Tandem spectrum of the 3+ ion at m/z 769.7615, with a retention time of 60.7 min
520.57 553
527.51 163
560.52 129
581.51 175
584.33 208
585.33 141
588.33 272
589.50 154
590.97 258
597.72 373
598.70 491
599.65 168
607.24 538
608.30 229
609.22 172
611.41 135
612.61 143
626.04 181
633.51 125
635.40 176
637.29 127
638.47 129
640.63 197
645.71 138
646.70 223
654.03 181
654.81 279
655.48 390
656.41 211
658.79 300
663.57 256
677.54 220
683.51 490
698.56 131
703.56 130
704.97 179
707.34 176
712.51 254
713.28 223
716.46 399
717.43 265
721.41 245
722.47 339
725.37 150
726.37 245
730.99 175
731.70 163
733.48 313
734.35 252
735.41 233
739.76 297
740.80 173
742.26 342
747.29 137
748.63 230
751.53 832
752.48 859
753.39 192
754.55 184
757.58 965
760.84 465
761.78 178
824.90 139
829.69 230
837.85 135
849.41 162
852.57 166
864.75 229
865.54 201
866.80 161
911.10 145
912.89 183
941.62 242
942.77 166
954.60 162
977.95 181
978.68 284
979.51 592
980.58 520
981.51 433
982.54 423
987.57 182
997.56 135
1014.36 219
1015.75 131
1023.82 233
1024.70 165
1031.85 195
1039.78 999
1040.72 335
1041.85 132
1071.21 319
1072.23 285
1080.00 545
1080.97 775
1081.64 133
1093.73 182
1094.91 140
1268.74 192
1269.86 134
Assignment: NKIIAATIEN(+0.98)AQPILQIDNAR
Assignment confidence: 0.70
Could also be: NKIIAATIENAQ(+0.98)PILQIDNAR 0.20; N(+0.98)KIIAATIENAQPILQIDNAR 0.05
Localization is not certain.
Source protein: Keratin, type I cytoskeletal 16 (KRT16, P08779); Organism: Homo sapiens; Observed mass: 2306.263 Da
Assigned peaks (first sequence): 584.33 is y10++ | 588.33 is y5 | 611.41 is b6 | 677.54 is y12++ | 683.51 is b13++ | 712.51 is b7 | 716.46 is y6 | 742.26 is y13++ | 954.60 is b9 | 1031.85 is b19++ | 1039.78 is y9 | 1040.72 is y9 isotope | 1268.74 is b12 | 1269.86 is b12 isotope

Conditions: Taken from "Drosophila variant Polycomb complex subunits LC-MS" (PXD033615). This one is from Drosophila melanogaster. The sample: material: embryo nuclear extract; time: 12 to 24 h embryos; treatment: bait Ez and Jarid2 (split-tag); genotype: split-tag transgenic line; method: split-tag affinity purification. Digestion enzyme: trypsin. The fragmentation method was CID. Fragments were measured at unit resolution, so match them within 0.5 m/z.